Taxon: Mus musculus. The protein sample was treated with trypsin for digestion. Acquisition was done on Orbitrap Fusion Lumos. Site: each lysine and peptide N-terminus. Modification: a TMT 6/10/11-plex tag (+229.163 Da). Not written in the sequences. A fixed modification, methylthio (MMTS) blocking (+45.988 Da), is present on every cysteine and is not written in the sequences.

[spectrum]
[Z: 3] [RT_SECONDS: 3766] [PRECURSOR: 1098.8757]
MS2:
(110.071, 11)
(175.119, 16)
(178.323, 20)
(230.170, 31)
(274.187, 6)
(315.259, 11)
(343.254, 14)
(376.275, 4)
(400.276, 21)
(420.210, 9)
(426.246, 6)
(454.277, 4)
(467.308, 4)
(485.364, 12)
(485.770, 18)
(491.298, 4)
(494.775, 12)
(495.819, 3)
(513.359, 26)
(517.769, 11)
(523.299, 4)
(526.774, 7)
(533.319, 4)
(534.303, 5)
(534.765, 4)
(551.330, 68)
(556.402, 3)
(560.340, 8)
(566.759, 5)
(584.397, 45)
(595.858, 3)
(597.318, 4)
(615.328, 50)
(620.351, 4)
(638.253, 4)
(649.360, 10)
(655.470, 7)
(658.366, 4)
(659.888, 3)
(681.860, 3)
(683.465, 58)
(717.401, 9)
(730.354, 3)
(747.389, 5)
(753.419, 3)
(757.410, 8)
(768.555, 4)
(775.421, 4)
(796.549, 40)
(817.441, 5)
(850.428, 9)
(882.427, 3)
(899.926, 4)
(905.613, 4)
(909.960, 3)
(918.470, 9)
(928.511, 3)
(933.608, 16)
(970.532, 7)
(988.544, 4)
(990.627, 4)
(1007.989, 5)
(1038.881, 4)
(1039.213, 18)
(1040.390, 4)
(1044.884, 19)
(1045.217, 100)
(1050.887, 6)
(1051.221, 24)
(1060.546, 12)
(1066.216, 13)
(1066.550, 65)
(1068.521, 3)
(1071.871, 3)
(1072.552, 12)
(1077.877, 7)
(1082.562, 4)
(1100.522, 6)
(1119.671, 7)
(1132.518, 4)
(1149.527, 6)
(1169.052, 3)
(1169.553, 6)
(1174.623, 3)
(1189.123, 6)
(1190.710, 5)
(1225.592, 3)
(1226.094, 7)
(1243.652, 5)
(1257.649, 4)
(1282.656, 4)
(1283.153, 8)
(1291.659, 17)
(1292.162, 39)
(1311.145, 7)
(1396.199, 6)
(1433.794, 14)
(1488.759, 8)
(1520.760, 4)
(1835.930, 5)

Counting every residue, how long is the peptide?
28 residues long.

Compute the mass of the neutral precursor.
Subtract 1.00728 from the m/z and multiply the result by 3: 3293.605 Da.

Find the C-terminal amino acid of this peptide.
R, that is, arginine.

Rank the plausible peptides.
#1 LGIAVIHGEAQDAESDLVDGRHS[Phospho]PPM[Oxidation]VR (0.99)

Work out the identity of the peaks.
110.071 is imm. H; 175.119 is y1; 230.170 is cleaved tag; 274.187 is y2; 315.259 is a1; 343.254 is b1; 400.276 is b2; 454.277 is y4-CH4SO; 467.308 is b7++; 485.364 is a3; 495.819 is b8++; 513.359 is b3; 517.769 is y9-H3PO4++; 551.330 is b9-H2O++; 556.402 is a4; 560.340 is b9++; 566.759 is y9++; 584.397 is b4; 595.858 is b10++; 615.328 is y5; 655.470 is a5; 659.888 is b11++; 683.465 is b5; 717.401 is b12++; 730.354 is y12++; 768.555 is a6; 796.549 is b6; 817.441 is b14++; 882.427 is y16-H3PO4++; 905.613 is a7; 909.960 is b16-NH3++; 918.470 is b16++; 933.608 is b7; 990.627 is b8; 1066.216 is precursor-H3PO4+++; 1119.671 is b9; 1132.518 is y9; 1190.710 is b10; 1291.659 is b23-H3PO4++; 1292.162 is b23-H3PO4++ M+1; 1433.794 is b12; 1835.930 is b16

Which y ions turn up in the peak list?
y1, y2, y5, y9 and y12.

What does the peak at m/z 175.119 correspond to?
The m/z 175.119 peak is y1, meaning the last residue (R), charge 1+.

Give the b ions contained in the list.
b1, b2, b3, b4, b5, b6, b7, b8, b9, b10, b11, b12, b14 and b16.